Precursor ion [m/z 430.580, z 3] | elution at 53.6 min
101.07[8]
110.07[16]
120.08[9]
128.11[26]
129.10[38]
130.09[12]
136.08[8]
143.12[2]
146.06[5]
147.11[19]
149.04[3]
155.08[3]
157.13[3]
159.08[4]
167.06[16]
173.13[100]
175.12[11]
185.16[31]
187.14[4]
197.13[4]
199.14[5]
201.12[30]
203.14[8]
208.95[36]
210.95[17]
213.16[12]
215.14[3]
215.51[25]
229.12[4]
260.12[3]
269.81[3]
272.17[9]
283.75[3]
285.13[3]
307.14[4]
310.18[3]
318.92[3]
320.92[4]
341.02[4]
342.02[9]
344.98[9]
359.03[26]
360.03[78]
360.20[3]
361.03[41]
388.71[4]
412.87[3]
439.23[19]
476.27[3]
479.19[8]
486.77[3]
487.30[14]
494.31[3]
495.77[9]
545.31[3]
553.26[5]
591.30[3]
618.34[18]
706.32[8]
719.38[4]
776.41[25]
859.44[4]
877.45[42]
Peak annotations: 175.12 = y1 | 272.17 = y2 | 487.30 = y4 | 618.34 = y5 | 719.38 = y6 | 360.20 = y6^2+ | 776.41 = y7 | 388.71 = y7^2+ | 877.45 = y8 | 439.23 = y8^2+ | 495.77 = y9^2+ | 545.31 = y10^2+ | 201.12 = b2 | 859.44 = y8-H2O | 486.77 = y9-H2O^2+ | 173.13 = a2 | 260.12 = int TGT
Candidates, best first:
1. TVVLTGTMSKPR, secure
Modifications: none | Intensity explained: 36% | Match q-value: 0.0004 | Measured neutral mass: 1288.718 Da | Order not shown by the fragments: T1-V2, S9-K10

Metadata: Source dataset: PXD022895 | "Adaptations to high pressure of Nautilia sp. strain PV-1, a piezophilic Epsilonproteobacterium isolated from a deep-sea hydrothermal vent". The sample was prepared from Nautilia sp. PV-1. Recorded for this sample: strain: PV-1; material: cells; genome: NZ_CP026530. Proteins were cut into peptides with trypsin. Recorded on Q Exactive HF.